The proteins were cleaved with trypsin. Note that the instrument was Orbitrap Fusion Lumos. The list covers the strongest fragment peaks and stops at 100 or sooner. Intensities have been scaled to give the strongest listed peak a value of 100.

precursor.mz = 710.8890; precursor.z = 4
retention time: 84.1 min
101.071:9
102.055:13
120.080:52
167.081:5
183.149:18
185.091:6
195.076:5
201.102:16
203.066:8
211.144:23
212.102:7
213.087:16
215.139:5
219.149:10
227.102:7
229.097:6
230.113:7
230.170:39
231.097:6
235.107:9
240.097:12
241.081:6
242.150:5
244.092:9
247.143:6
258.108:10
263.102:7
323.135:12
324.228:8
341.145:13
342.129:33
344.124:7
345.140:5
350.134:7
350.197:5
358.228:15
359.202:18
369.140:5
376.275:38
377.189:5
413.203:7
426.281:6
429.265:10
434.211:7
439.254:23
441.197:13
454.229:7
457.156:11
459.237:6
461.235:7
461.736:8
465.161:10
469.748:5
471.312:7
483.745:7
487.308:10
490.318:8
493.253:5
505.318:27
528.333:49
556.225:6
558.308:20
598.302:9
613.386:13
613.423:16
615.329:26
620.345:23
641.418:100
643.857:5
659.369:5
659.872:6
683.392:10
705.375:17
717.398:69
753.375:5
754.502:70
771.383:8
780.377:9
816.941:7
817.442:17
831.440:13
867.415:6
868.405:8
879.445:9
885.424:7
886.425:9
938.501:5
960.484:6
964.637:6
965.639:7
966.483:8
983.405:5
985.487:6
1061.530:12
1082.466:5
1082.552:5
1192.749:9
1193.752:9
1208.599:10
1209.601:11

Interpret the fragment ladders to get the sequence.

The neutral mass of the precursor (m/z 710.8890, 4+) is 2839.527 Da.

y ladder from the C-terminus, baseline water + proton = 19.018:
y1 376.275: +357.257 = K(+229.16)
y2 505.318: +129.043 = E
y3 620.345: +115.027 = D
y4 717.398: +97.053 = P
y5 831.440: +114.042 = N
y6 960.484: +129.044 = E
y7 1061.530: +101.046 = T
y8 1208.599: +147.069 = F
Step from the last y ion to MH+: 1631.94 = residues left unassigned

Here is the b series, read from the N-terminus and starting from a proton (1.007):
b1 358.228: +357.221 = Q with the terminal +229.16
b2 471.312: +113.084 = L/I
b3 528.333: +57.021 = G
b4 641.418: +113.085 = L/I
b5 754.502: +113.084 = L/I
b7 964.637: +210.135 = a gap that may be L/I + P (this step gives no order)
b9 1192.749: +228.112 = a gap that may be D + L/I, or E + V, or M + P (this step gives no order)

b 1192.749 plus y 1208.599 differs from the neutral mass plus two protons by 440.19 = residues left unassigned

Putting the steps together: [TMT6plex]-QLGLL{210.135}{228.112}{440.19}FTENPDEK[TMT6plex]. This is not a full sequence. Each L may be isoleucine.

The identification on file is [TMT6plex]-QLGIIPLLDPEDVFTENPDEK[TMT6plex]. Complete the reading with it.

The gap of 210.135 is PL, calculated 210.137.
The gap of 228.112 is LD, calculated 228.111.
The gap of 440.19 is PEDV, calculated 440.191.
Whole peptide: calculated 2839.526 Da, measured 2839.527.

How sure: firm
Fragment assignments: 101.071 (imm Q); 102.055 (imm E); 120.080 (imm F); 183.149 (int. IP-CO); 185.091 (int. DP-CO); 211.144 (int. IP); 212.102 (int. NP); 213.087 (int. DP); 219.149 (int. VF-CO); 227.102 (int. PE); 230.170 (cleaved tag); 231.097 (int. TE); 244.092 (int. EN); 247.143 (int. VF); 323.135 (int. ENP-H2O); 324.228 (int. IIP); 341.145 (int. ENP); 342.129 (int. DPE); 345.140 (int. TEN); 350.197 (y_4-H2O 2+); 358.228 (b_1); 359.202 (y_4 2+); 376.275 (y_1); 439.254 (int. PLLD); 441.197 (int. PEDV); 457.156 (int. DPED); 471.312 (b_2); 487.308 (y_2-H2O); 505.318 (y_2); 528.333 (b_3); 613.423 (a_4); 620.345 (y_3); 641.418 (b_4); 717.398 (y_4); 754.502 (b_5); 831.440 (y_5); 960.484 (y_6); 964.637 (b_7); 965.639 (b_7 M+1); 1061.530 (y_7); 1192.749 (b_9); 1193.752 (b_9 M+1); 1208.599 (y_8); 1209.601 (y_8 M+1)